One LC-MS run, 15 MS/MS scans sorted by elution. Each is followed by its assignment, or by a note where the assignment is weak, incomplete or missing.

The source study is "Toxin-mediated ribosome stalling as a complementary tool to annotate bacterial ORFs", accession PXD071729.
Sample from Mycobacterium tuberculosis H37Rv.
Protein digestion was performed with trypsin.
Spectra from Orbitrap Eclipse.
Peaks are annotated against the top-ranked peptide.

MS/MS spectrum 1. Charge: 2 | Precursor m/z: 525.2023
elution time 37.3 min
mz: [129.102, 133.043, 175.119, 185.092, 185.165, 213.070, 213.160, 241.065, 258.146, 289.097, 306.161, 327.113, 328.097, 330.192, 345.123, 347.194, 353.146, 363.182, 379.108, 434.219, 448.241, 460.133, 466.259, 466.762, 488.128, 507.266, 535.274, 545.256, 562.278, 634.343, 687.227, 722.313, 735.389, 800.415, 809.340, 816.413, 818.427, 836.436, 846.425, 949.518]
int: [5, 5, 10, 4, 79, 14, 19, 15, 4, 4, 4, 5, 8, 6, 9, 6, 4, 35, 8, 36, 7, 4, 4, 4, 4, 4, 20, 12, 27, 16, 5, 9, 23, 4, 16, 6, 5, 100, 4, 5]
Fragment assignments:
mz,ion
133.04,Imm-C(cam)
175.12,y1
213.07,a2
241.07,b2
306.16,y2
327.11,int PSC[+57.0215]-H2O
328.10,b3
345.12,int PSC[+57.0215]
353.15,y6-NH3++
363.18,y3
434.22,y4
460.13,a4
488.13,b4
545.26,y5-NH3
562.28,y5
687.23,b6
722.31,y6
809.34,y7
Best hit: C[+39.9949]PSC[+57.0215]QAGMR
Assignment confidence: 75%
Close rivals: another sequence or form, probability 25%

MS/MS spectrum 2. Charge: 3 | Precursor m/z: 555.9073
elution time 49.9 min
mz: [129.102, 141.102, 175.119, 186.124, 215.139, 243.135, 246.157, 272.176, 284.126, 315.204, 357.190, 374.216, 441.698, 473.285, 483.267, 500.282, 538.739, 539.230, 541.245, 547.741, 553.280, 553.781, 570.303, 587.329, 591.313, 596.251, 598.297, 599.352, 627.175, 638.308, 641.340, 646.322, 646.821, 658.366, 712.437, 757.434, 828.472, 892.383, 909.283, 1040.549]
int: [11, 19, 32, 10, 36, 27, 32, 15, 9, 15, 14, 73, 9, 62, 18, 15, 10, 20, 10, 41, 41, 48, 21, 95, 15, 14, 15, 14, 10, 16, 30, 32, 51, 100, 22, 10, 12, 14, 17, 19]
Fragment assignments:
mz,ion
175.12,y1
215.14,a2
243.14,b2
246.16,y2
284.13,int PDA
357.19,y3-NH3
374.22,y3
473.29,y4
570.30,y5-NH3
587.33,y5
641.34,y6-NH3
658.37,y6
757.43,y7
828.47,y8
909.28,b8
1040.55,y10
Best hit: IESENPDAVANVQAR and an iron(III) ion in place of three protons (+52.911 Da), position not fixed by the fragments
Assignment confidence: 90%
Close rivals: -
Protein match: Meromycolate extension acyl carrier protein (acpM, P9WQF3)
Protein's organism: Mycobacterium tuberculosis

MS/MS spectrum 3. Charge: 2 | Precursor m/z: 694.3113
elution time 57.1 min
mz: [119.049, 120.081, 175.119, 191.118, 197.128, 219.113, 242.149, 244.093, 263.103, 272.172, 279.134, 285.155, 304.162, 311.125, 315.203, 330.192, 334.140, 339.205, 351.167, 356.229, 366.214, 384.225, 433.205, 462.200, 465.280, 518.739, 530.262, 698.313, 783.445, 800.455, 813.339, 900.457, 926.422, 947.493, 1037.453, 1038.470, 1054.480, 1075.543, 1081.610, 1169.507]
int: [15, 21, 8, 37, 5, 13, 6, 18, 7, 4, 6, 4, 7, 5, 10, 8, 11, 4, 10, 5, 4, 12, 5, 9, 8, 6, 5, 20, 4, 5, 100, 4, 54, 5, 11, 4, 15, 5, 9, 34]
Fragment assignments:
mz,ion
120.08,Imm-F
175.12,y1
191.12,a2
219.11,b2
242.15,int QI
244.09,int DQ
263.10,int FD
304.16,y2
334.14,b3
433.21,y3
462.20,b4
518.74,y9-H2O++
530.26,y4
698.31,y6
813.34,y7
926.42,y8
1037.45,y9-NH3
1054.48,y9
1169.51,y10
Best hit: AFDQIDN[-17.0265]APEER
Assignment confidence: 75%
Close rivals: another sequence or form, probability 25%

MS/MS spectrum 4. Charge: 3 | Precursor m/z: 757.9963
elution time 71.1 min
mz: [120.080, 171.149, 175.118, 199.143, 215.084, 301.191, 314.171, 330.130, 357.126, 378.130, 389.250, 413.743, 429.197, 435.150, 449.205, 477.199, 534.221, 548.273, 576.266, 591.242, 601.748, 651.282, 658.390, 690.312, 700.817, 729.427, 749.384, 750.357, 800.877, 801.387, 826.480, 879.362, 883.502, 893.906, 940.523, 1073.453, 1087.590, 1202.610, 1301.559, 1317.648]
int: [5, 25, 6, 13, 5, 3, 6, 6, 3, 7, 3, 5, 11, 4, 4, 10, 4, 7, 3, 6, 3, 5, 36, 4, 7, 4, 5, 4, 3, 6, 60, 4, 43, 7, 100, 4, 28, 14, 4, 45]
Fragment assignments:
mz,ion
175.12,y1
215.08,a2
357.13,b3
601.75,y11++
651.28,y12++
700.82,y13++
750.36,y14++
800.88,y15++
879.36,y8
893.91,y17++
1073.45,y10
1301.56,y12
Best hit: C[+39.9949]VNEGETVVVEGHC[+57.0215]DGVSADR
Assignment confidence: 40%
Close rivals: another sequence or form, probability 60%

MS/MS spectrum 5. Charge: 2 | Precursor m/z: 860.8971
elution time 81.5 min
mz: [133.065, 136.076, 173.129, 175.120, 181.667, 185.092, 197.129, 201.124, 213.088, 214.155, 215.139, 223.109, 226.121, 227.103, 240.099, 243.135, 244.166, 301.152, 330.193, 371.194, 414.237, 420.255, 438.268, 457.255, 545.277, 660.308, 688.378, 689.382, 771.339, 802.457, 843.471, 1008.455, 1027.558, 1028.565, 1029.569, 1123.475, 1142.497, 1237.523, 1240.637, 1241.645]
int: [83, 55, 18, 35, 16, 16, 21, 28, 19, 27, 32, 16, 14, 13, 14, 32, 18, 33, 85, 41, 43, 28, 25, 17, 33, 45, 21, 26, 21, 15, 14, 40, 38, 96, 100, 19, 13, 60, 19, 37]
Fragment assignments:
mz,ion
136.08,Imm-Y
215.14,a2
243.14,b2
301.15,y3
371.19,b3
414.24,y4
545.28,y5
660.31,y6
771.34,y7-NH3
1008.46,y9
1123.48,y10
1237.52,y11
Best hit: LEQINDGYQDMLN[-17.0265]GK
Assignment confidence: 70%
Close rivals: another sequence or form, probability 30%

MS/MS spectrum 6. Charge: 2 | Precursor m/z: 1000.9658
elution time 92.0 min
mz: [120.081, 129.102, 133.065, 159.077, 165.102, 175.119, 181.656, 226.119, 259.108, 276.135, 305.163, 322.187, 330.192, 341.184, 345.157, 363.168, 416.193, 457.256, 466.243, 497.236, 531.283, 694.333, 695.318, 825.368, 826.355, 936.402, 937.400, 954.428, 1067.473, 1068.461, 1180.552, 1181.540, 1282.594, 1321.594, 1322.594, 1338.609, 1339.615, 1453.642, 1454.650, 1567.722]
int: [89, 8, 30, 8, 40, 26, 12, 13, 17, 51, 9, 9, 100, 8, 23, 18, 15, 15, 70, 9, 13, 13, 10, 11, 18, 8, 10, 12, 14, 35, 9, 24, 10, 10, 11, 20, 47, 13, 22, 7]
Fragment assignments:
mz,ion
120.08,Imm-F
159.08,int SA
175.12,y1
259.11,b2-NH3
276.14,b2
305.16,y2-NH3
322.19,y2
345.16,b3-H2O
363.17,b3
416.19,b4-H2O
466.24,y4
695.32,y6
826.36,y7
936.40,y8-H2O
937.40,y8-NH3
954.43,y8
1068.46,y9
1181.54,y10
1282.59,y11
1321.59,y12-H2O
1322.59,y12-NH3
1339.62,y12
1454.65,y13
1567.72,y14
Best hit: FQSALDGTLNQMNN[+0.9840]GSFR
Assignment confidence: 95%
Close rivals: -
Backbone bonds with an ion: 14 of 17
Protein match: ESX-1 secretion-associated protein EspL (espL, P9WJB9)
Protein's organism: Mycobacterium tuberculosis

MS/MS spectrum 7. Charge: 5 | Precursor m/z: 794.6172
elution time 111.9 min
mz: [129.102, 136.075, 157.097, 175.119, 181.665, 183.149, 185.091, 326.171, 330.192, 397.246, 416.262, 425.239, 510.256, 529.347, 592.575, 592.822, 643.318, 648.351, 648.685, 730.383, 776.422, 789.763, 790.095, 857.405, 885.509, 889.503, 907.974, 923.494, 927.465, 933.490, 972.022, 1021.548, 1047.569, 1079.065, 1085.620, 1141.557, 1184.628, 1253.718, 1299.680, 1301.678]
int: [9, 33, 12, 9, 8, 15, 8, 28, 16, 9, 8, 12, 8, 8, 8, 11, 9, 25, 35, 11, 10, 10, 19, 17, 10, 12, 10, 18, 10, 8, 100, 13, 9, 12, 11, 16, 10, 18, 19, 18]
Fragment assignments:
mz,ion
129.10,a2
136.08,Imm-Y
157.10,b2
185.09,int PS
326.17,int PLD
425.24,int PLDV
510.26,int PSPLD
592.82,y10-H2O++
648.35,y18+++
648.69,y18+++ M+1
789.76,y22+++
790.10,y22+++ M+1
923.49,y17++
927.47,b9
972.02,y18++
1021.55,y19++
1047.57,y29+++
1079.07,y20++
1141.56,b11
1184.63,y10-H2O
1299.68,y11
Best hit: GVQPM[+15.9949]LDAVVDYLPSPLDVPPAIGHAPAKEDEEVVRK at M+1
Assignment confidence: 90%
Close rivals: -
Backbone bonds with an ion: 10 of 36
Protein match: Elongation factor G (fusA, P9WNM7)
Protein's organism: Mycobacterium tuberculosis

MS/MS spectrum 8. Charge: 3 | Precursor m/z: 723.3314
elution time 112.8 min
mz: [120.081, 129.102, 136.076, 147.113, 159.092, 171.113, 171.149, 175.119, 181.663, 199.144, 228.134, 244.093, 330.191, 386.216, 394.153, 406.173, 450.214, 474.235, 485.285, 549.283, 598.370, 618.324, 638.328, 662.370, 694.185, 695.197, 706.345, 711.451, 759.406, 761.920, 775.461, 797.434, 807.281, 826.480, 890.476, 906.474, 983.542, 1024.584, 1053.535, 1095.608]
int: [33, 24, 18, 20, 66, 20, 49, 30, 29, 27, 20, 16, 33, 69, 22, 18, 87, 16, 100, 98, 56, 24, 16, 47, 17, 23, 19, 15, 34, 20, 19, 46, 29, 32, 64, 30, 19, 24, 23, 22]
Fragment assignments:
mz,ion
171.15,a2
175.12,y1
199.14,b2
228.13,int VGA
386.22,y4-CH4SO
450.21,y4
485.29,y5-CH4SO
549.28,y5
598.37,y6-CH4SO
662.37,y6
694.19,b6
711.45,y7-CH4SO
775.46,y7
807.28,b7
826.48,y8-CH4SO
890.48,y8
Best hit: VVDPDDIETLQDLIVGAM[+15.9949]R + an iron(III) ion in place of three protons (+52.911 Da) (site open)
Assignment confidence: 90%
Close rivals: -
Protein match: Nucleoid-associated protein Rv3716c (Rv3716c, P9WNR9)
Protein's organism: Mycobacterium tuberculosis

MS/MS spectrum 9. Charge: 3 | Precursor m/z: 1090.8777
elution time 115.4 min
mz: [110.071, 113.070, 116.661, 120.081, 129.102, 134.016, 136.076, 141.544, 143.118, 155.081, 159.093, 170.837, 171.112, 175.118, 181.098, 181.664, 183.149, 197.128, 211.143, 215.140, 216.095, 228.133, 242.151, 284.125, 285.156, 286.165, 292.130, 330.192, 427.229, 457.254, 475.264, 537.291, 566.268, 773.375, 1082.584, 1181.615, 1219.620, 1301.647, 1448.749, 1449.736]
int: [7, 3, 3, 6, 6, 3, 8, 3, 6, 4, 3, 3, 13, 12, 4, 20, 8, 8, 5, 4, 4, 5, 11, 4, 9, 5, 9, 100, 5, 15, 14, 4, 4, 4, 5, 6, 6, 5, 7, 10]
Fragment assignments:
mz,ion
110.07,Imm-H
143.12,a2
171.11,b2
175.12,y1
228.13,int VGA
242.15,b3
285.16,int AVN
457.25,y4-H2O
475.26,y4
566.27,y10-NH3++
1082.58,b11
1219.62,y11
Best hit: VAAVNAVIEQSNAMADHVGATAMSNIIDATQR at M+2
Assignment confidence: 60%
Close rivals: another sequence or form, probability 40%

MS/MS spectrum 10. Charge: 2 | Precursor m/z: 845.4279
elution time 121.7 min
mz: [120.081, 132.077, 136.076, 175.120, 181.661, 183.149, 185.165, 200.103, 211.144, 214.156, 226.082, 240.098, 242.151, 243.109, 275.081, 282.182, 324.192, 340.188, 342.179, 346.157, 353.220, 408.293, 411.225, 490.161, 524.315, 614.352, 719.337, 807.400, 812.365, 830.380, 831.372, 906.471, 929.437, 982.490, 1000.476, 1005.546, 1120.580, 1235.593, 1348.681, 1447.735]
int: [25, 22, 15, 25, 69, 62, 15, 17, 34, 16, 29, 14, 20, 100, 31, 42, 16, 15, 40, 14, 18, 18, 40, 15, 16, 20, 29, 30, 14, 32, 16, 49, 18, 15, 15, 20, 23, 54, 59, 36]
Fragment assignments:
mz,ion
175.12,y1
226.08,b2-NH3
243.11,b2
342.18,b3
719.34,y5-NH3
807.40,y6
906.47,y7
1005.55,y8
1120.58,y9
1235.59,y10
1348.68,y11
1447.74,y12
Best hit: NQVLDDVVAW[+31.9898]LTER
Assignment confidence: 85%
Close rivals: another sequence or form, probability 15%
Backbone bonds with an ion: 8 of 13
Protein match: Monoacylglycerol lipase (Rv0183, O07427)
Protein's organism: Mycobacterium tuberculosis

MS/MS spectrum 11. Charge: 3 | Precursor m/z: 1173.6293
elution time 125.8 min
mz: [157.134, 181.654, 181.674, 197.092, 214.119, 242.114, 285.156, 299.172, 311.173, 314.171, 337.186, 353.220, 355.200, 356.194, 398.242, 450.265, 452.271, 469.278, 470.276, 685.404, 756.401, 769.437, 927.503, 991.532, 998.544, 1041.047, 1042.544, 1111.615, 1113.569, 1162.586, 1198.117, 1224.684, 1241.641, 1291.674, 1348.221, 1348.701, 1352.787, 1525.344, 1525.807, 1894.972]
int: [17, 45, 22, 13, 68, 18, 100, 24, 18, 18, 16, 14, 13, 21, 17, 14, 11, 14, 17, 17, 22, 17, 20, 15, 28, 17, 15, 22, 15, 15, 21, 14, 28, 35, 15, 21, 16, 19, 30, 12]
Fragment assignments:
mz,ion
197.09,b2-NH3
214.12,b2
242.11,int PGS
285.16,b3
299.17,int NAI
314.17,int ALE
353.22,int AIAP
355.20,int PGSI
356.19,int VAAN
398.24,b4
469.28,b5
470.28,int ELRA
685.40,y6
756.40,y13++
1041.05,y19++
1042.54,y9
1113.57,y10
1291.67,y24++
1348.22,y25++
Best hit: VNAIAPGSILTSALEVVAANDELRAPMEQATPLR at M+1
Assignment confidence: 70%
Close rivals: VNAIAPGSILTSALEVVAAN[+0.9840]DELRAPMEQATPLR, probability 20%
Either deamidation, or the instrument picked a heavier isotope.
Protein match: Uncharacterized oxidoreductase Rv0927c (Rv0927c, P9WGQ5)
Protein's organism: Mycobacterium tuberculosis

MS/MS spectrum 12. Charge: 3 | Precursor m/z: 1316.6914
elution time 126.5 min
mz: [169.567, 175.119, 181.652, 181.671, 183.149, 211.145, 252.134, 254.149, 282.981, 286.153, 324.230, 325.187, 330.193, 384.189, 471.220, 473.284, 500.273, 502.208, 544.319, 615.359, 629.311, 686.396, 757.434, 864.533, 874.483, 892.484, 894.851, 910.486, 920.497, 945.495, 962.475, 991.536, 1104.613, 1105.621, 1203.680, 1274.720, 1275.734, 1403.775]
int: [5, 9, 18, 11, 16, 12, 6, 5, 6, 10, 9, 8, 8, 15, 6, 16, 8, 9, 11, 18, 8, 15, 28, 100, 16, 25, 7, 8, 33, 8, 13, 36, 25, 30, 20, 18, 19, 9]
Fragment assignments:
mz,ion
175.12,y1
183.15,int PI-CO
211.15,int PI
286.15,y2-NH3
324.23,int PIL
325.19,int NPI
384.19,int PTAN
473.28,y4
544.32,y5
615.36,y6
686.40,y7
757.43,y8
920.50,y9
962.48,b9
991.54,y10
1104.61,y11
1105.62,y11 M+1
1203.68,y12
1274.72,y13
1275.73,y13 M+1
Best hit: IIGTEVEYGISSPSDPTANPILTSTQAVLAYAAAAGIQR at M+2
Assignment confidence: 90%
Close rivals: -
Backbone bonds with an ion: 12 of 38
Protein match: Pup deamidase/depupylase (dop, P9WNU9)
Protein's organism: Mycobacterium tuberculosis

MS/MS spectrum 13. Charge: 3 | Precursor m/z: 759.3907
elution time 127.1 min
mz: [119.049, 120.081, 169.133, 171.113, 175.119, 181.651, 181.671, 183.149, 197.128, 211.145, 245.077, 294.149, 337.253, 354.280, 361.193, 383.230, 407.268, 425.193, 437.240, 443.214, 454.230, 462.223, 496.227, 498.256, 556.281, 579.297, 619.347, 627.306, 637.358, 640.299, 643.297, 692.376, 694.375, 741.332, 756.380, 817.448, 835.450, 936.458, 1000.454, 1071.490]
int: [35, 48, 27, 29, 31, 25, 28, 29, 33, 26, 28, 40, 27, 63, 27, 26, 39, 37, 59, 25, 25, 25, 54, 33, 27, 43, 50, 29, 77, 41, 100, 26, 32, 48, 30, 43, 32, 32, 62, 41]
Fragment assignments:
mz,ion
120.08,Imm-F
294.15,y2
361.19,y3-CH4SO
383.23,int PTLA
425.19,y3
437.24,int PPLE
443.21,y7++
496.23,y4
498.26,int PTLAD
579.30,y5-CH4SO
637.36,int PPLESI
643.30,y5
694.38,b7
756.38,y6
936.46,y8-CH4SO
1000.45,y8
1071.49,y9
Best hit: SGLPPLESIPTLADEIFAMM[+15.9949]K
Assignment confidence: 85%
Close rivals: another sequence or form, probability 15%
Backbone bonds with an ion: 9 of 20
Protein match: Thioesterase TesA (tesA, P9WQD5)
Protein's organism: Mycobacterium tuberculosis

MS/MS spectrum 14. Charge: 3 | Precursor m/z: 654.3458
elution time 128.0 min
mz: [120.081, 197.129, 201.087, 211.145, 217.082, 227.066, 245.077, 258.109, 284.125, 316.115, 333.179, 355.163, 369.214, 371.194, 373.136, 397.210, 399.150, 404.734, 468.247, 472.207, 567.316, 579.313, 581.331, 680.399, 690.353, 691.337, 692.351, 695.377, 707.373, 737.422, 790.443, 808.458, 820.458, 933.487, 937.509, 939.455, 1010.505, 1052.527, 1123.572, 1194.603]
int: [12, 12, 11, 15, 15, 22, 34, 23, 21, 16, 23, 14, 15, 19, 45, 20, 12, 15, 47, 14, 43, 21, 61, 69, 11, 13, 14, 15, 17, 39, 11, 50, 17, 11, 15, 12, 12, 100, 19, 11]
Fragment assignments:
mz,ion
120.08,Imm-F
258.11,b2
333.18,y3
371.19,b3
468.25,b4
579.31,y5
581.33,b5
690.35,y6-NH3
707.37,y6
820.46,y7
Best hit: QELPLIEEWLQFVGEK at M+3
Assignment confidence: 85%
Close rivals: another sequence or form, probability 15%
Backbone bonds with an ion: 8 of 15
Protein match: Phosphoenolpyruvate carboxykinase [GTP] (pckG, P9WIH3)
Protein's organism: Mycobacterium tuberculosis

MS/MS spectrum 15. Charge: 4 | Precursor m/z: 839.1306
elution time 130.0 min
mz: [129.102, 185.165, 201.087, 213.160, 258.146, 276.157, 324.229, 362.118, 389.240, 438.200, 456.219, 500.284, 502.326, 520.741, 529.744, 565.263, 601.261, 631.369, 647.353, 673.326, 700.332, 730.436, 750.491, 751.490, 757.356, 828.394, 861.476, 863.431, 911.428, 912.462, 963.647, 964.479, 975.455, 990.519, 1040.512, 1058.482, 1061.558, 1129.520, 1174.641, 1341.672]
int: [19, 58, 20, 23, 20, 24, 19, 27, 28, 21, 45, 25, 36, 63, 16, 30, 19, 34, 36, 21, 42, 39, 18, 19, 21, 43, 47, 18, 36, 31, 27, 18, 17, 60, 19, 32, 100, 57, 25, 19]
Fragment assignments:
mz,ion
362.12,b3
500.28,y4
647.35,y5
863.43,y7
964.48,y8
Best hit: C[+39.9949]FASDVAM[+15.9949]EVTTDAVQLFGGAGYTTDFPVER
Assignment confidence: 35%
Close rivals: another sequence or form, probability 65%